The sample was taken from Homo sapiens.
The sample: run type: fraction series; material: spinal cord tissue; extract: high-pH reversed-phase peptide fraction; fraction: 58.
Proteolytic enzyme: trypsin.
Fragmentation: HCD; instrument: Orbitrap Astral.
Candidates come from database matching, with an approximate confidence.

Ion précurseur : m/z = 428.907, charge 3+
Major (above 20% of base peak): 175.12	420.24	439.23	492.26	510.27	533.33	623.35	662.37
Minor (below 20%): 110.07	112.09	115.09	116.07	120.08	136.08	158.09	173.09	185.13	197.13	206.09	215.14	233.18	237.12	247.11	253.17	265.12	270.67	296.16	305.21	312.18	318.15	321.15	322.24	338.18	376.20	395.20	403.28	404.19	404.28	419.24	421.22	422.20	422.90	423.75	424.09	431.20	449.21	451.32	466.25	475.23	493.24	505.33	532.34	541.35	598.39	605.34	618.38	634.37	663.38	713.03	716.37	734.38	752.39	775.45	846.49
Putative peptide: (+304.21)-DIEIATYR
Match confidence: 0.80
Also possible: (+304.21)-DLEIATYR (prob. 0.20)
Precursor neutral mass: 1283.699 Da
Marked peaks under the best match: immonium R-NH3 (112.09), immonium Y (136.08), y1-NH3 (158.09), internal AT (173.09), y1 (175.12), internal IA (185.13), internal TY-CO (237.12), internal TY-H2O (247.11), internal TY (265.12), whole tag (305.21), y5^2 (312.18), y2-NH3 (321.15), y2 (338.18), b1 (420.24), y3-H2O (421.22), y3-NH3 (422.20), parent-H2O^3 (422.90), y3 (439.23), y4-H2O (492.26), y4-NH3 (493.24), a2 (505.33), y4 (510.27), b2 (533.33), y5-H2O (605.34), y5 (623.35), a3 (634.37), b3 (662.37), y6-H2O (734.38), y6 (752.39), b4 (775.45), b5 (846.49)